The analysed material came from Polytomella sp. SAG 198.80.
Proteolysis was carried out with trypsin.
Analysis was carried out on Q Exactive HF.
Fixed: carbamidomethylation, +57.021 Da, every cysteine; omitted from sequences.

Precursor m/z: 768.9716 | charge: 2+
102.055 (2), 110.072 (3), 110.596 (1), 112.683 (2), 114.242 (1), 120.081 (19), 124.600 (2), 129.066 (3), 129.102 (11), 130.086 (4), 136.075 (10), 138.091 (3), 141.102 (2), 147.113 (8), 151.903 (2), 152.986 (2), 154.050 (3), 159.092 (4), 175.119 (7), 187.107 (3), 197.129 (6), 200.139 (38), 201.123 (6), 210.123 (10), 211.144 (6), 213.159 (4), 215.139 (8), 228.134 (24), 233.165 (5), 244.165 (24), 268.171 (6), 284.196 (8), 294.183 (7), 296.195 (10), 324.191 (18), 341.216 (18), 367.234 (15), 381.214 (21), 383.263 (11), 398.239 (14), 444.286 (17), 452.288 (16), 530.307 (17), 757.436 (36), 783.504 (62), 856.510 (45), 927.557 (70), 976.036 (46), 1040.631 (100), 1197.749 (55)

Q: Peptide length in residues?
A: 15 residues long.

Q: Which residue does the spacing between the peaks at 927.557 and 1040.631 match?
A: The gap is 113.074, which matches leucine or isoleucine (L/I), residue mass 113.084.

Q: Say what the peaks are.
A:
  129.102 y1-H2O
  130.086 y1-NH3
  147.113 y1
  200.139 a2
  201.123 SL internal
  210.123 b2-H2O
  211.144 LP internal
  213.159 VL internal
  228.134 b2
  244.165 y2
  284.196 VLA internal
  324.191 b3-NH3
  341.216 b3
  381.214 b4-NH3
  383.263 LGVL internal
  398.239 b4
  444.286 y4
  757.436 y7
  856.510 y8
  927.557 y9
  1040.631 y10

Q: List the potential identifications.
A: QVLGVLAVVVDSLPK (almost certain)

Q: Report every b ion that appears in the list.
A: b2, b3 and b4.